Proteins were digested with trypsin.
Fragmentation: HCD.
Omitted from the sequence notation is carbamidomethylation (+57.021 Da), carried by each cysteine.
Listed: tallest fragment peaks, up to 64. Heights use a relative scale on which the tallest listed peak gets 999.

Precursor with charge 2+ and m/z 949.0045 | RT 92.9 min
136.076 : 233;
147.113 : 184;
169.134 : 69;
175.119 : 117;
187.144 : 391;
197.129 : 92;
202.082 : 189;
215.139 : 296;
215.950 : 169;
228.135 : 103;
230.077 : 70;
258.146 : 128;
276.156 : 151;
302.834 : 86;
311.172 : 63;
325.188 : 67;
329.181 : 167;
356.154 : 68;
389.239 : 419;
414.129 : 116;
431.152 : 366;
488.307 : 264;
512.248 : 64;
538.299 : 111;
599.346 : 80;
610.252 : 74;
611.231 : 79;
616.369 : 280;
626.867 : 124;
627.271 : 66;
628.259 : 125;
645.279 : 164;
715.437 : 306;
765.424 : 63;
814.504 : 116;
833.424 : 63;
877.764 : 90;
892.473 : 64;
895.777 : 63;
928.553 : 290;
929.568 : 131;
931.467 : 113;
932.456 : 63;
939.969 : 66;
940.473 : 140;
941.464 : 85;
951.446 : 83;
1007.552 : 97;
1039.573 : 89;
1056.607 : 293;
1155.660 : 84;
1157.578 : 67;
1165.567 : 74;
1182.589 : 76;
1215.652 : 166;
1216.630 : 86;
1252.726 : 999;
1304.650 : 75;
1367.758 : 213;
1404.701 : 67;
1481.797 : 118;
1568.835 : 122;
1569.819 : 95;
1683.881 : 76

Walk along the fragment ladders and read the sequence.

The precursor's neutral mass is 1895.994 Da, given m/z 949.0045 and charge 2+.

For the y series, read from the C-terminus and start from water plus a proton (19.018):
y1 147.113: +128.095 = K
y2 276.156: +129.043 = E
y3 389.239: +113.083 = L/I
y4 488.307: +99.068 = V
y5 616.369: +128.062 = Q
y6 715.437: +99.068 = V
y7 814.504: +99.067 = V
y8 928.553: +114.049 = N
y9 1056.607: +128.054 = Q
y10 1155.660: +99.053 = V
y11 1252.726: +97.066 = P
y12 1367.758: +115.032 = D
y13 1481.797: +114.039 = N
y14 1568.835: +87.038 = S
Subtracting the last y ion from MH+: 328.17 = residues not identified by this step

b ions: N-terminus first, starting mass one proton (1.007):
b2 215.139: +214.132 = a gap that could be L/I + T
b3 329.181: +114.042 = N
b? 645.279: +316.098 = residues not identified by this step
b? 1182.589: +537.310 = residues not identified by this step

What the steps support is (214.132 Da)NSNDPVQNVVQVLEK; they leave the rest open. Mass does not tell L from I, so L stands for either.

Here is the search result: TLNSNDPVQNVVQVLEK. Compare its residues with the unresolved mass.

214.132 = TL (calculated 214.132)
The peptide's calculated mass is 1895.995 Da.

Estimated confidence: confident, 99%
Fragment assignments: 1252.73 (y11), 389.24 (y3), 187.14 (a2), 431.15 (internal-NSND), 715.44 (y6), 215.14 (b2), 1056.61 (y9), 928.55 (y8), 616.37 (y5), 488.31 (y4), 1367.76 (y12), 202.08 (internal-NS), 147.11 (y1), 329.18 (b3), 645.28 (b6), 276.16 (y2), 258.15 (y2-H2O), 628.26 (b6-NH3), 626.87 (y11^2), 1568.84 (y14), 1481.80 (y13), 814.50 (y7), 538.30 (internal-PVQNV), 228.14 (internal-LN), 197.13 (b2-H2O), 1039.57 (y9-NH3), 1155.66 (y10), 951.45 (b9-H2O), 599.35 (y5-NH3), 1182.59 (b11), 230.08 (internal-ND), 325.19 (internal-PVQ), 627.27 (b6-H2O), 512.25 (b5-H2O), 833.42 (y15-NH3^2), 311.17 (b3-H2O)